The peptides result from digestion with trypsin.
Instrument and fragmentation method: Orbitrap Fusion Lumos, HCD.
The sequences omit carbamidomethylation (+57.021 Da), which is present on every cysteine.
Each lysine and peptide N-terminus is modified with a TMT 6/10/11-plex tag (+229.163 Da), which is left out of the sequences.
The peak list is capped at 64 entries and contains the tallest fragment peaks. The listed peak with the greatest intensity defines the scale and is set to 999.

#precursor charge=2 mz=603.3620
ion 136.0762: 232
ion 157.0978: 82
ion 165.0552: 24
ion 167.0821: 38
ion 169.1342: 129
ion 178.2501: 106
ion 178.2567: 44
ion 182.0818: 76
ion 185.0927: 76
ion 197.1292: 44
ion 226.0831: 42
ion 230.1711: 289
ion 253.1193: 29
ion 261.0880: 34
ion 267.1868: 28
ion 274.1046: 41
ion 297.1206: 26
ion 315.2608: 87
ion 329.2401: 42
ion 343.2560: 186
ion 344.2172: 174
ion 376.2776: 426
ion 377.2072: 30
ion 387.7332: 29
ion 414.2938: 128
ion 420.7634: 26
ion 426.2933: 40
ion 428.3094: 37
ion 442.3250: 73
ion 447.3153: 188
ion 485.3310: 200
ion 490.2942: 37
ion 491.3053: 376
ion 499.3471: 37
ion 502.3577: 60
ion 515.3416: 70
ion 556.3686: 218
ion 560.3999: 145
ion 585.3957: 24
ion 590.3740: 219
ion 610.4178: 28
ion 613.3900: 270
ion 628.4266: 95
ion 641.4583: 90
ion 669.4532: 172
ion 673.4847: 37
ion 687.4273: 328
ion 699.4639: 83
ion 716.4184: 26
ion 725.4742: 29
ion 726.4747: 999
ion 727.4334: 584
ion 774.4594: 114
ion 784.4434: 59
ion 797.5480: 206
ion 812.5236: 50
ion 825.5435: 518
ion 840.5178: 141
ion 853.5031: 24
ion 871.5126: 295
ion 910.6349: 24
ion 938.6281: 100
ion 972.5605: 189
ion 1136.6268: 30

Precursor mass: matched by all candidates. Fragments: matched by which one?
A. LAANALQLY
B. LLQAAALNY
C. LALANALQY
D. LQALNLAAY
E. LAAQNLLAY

Answer: E
Matches (b and y ions) = 4 for A, 3 for B, 3 for C, 3 for D and 8 for E.

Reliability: confident, 99%
What each peak is: b(5) (727.4334), intact tag (230.1711), b(4) (613.3900), Imm-Y (136.0762), b(3) (485.3310), b(1) (343.2560), b(6) (840.5178), b(2) (414.2938), a(1) (315.2608), y(1) (182.0818), a(6) (812.5236), y(2) (253.1193), a(4) (585.3957)